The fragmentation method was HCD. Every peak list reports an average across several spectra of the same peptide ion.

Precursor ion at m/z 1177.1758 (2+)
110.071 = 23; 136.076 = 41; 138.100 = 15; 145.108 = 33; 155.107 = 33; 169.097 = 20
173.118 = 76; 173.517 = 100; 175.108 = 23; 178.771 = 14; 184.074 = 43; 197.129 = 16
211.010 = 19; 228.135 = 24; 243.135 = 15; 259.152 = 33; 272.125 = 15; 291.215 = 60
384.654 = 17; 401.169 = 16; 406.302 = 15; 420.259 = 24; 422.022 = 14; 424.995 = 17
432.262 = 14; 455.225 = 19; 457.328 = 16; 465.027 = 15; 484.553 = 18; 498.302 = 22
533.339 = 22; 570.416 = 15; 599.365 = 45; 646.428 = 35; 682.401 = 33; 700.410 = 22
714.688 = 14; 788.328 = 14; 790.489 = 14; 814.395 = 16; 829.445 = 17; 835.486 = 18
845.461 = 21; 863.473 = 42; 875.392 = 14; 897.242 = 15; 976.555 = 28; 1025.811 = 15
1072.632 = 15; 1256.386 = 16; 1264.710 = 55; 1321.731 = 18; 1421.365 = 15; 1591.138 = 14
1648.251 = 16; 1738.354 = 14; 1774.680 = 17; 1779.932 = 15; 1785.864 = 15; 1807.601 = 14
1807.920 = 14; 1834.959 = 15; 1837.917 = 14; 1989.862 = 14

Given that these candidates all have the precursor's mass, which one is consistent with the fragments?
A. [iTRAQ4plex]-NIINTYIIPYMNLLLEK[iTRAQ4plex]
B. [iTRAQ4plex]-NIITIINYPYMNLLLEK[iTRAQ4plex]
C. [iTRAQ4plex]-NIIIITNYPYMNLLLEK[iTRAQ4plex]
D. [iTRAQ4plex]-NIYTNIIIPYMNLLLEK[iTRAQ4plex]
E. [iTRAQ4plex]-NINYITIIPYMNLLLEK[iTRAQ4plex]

A

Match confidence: 99%
Explained peaks: 291.22 -> y1, 1264.71 -> y9, 599.37 -> b4, 863.47 -> b6, 136.08 -> imm(Y), 646.43 -> y4, 682.40 -> b5-H2O, 259.15 -> b1, 145.11 -> tag ion, 976.56 -> b7, 420.26 -> y2, 700.41 -> b5, 533.34 -> y3, 845.46 -> b6-H2O, 835.49 -> a6, 457.33 -> a3